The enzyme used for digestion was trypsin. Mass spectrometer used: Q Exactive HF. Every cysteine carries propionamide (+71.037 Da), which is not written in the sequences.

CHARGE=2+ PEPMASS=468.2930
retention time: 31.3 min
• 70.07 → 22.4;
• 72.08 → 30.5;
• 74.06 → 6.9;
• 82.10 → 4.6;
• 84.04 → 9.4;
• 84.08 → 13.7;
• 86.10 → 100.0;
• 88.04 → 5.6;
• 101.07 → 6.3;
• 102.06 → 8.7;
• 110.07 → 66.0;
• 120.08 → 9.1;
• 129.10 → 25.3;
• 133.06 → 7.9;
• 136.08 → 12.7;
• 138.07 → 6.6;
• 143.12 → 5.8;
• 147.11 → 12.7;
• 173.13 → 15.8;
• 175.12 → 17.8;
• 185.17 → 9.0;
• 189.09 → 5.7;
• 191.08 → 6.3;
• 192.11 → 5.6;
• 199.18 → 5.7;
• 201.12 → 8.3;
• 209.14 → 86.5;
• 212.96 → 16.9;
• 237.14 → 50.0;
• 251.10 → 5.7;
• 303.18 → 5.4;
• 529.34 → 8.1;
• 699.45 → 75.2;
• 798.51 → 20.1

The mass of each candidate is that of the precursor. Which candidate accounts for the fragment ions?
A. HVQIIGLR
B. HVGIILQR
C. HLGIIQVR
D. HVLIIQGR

Answer: B
How many b and y ions does each candidate match? 4 for A, 6 for B, 2 for C and 4 for D.

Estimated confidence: 98%
Peaks accounted for: {"y(1)": 175.12, "y(2)": 303.18, "y(4)": 529.34, "y(6)": 699.45, "y(7)": 798.51, "b(2)": 237.14, "a(2)": 209.14, "Imm-V": 72.08, "Imm-Q-17": 84.04, "Imm-L/I": 86.10, "Imm-Q": 101.07, "Imm-H": 110.07}